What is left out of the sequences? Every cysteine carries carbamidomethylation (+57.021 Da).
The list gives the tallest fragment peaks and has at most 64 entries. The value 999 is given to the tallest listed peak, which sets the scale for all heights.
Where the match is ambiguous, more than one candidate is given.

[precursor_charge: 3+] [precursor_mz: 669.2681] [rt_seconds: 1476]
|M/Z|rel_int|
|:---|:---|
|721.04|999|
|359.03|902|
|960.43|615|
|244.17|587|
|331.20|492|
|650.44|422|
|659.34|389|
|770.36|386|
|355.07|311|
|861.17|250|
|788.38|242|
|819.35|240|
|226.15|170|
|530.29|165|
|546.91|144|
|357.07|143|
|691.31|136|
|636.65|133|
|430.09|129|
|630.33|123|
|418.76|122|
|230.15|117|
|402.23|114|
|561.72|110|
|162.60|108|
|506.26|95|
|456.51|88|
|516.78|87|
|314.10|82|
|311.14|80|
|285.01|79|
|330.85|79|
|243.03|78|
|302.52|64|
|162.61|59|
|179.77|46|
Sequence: TKFDS[Phospho]EEEGDEEQASPK
Confidence: fair, 80%
Competing matches: T[Phospho]KFDSEEEGDEEQASPK (speculative, 15%)
From protein: Lupus La protein homolog (LOC113090919, A0A6P6NTW3) | Neutral mass: 2004.782 Da
Ions assigned for the leading candidate:
226.15 → y_2-H2O
230.15 → b_2
244.17 → y_2
331.20 → y_3
402.23 → y_4
530.29 → y_5
659.34 → y_6
770.36 → y_7-H2O
788.38 → y_7
819.35 → b_7-H3PO4
960.43 → y_9

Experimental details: The sample material stems from Carassius carassius. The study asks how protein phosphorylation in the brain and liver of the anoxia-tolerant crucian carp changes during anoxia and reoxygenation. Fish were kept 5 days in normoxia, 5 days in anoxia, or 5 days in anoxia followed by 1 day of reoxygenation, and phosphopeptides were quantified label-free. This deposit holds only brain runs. The protein sample was treated with trypsin for digestion. Instrument | Q Exactive.